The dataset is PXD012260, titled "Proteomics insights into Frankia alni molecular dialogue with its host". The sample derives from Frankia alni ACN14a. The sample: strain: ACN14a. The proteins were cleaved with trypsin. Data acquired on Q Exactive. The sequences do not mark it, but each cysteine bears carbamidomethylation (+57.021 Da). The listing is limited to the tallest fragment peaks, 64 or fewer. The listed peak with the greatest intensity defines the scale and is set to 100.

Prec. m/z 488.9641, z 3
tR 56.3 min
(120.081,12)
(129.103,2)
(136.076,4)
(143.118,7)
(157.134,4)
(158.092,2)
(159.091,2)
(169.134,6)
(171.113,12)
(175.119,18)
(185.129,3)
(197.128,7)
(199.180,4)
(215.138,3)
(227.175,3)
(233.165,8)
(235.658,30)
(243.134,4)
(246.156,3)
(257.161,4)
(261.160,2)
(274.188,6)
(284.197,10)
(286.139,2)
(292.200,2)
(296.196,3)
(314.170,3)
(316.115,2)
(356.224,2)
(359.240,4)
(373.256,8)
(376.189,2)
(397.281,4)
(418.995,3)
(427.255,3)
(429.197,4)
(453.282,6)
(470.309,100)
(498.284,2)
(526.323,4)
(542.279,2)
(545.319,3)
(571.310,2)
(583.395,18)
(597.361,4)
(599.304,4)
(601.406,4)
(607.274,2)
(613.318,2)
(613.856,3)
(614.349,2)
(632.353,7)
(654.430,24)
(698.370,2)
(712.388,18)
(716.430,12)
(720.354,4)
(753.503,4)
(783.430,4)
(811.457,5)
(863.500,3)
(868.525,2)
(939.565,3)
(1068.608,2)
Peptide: VALLEADVALPVVR [very strong]
Modified residues: none | Formula: C67H117N17O19 | Precursor mass error: -0.5 ppm | Backbone bonds with an ion: 12 of 13 | Protein match: Signal recognition particle protein (ffh, Q0RDP1) | Protein's organism: Frankia alni | Order not shown by the fragments: V1-A2
Peak annotations: 175.119 -> y1, 274.188 -> y2, 373.256 -> y3, 470.309 -> y4, 235.658 -> y4²⁺, 583.395 -> y5, 292.200 -> y5²⁺, 654.430 -> y6, 753.503 -> y7, 868.525 -> y8, 939.565 -> y9, 1068.608 -> y10, 171.113 -> b2, 284.197 -> b3, 397.281 -> b4, 526.323 -> b5, 597.361 -> b6, 712.388 -> b7, 811.457 -> b8, 158.092 -> y1-NH3, 257.161 -> y2-NH3, 453.282 -> y4-NH3, 143.118 -> a2, 157.134 -> int. AL-CO, 169.134 -> int. PV-CO, 185.129 -> int. AL, 197.128 -> int. PV, 199.180 -> int. LL-CO, 215.138 -> int. LE-CO, 227.175 -> int. LL, 243.134 -> int. LE, 286.139 -> int. ADV, 296.196 -> int. PVV, 314.170 -> int. LEA, 316.115 -> int. EAD, 427.255 -> int. ALLE, 429.197 -> int. LEAD